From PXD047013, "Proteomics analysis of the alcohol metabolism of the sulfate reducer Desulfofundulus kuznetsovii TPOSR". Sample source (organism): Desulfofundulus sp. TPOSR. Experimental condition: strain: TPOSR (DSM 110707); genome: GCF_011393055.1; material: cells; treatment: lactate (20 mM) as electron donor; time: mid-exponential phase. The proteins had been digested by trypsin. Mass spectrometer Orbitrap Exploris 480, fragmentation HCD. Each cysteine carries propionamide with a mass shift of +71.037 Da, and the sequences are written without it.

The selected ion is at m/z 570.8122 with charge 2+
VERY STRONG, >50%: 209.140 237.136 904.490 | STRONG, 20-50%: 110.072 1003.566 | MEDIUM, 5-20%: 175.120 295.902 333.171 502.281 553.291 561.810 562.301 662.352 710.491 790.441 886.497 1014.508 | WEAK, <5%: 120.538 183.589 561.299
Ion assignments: 175.120 y1, 561.299 y5, 662.352 y6, 790.441 y7, 904.490 y8, 1003.566 y9, 502.281 y9++, 237.136 b2, 333.171 b3-H2O, 209.140 a2, 561.810 prec-H2O++, 562.301 prec-NH3++, 110.072 imm(H)
Match: HVNKTESAVR
How sure: 99%
Calculated monoisotopic mass: 1139.6047 Da; Error: +4.5 ppm; Intensity explained: 90%; Measured neutral mass: 1139.610 Da; Specificity: one end was not made by the enzyme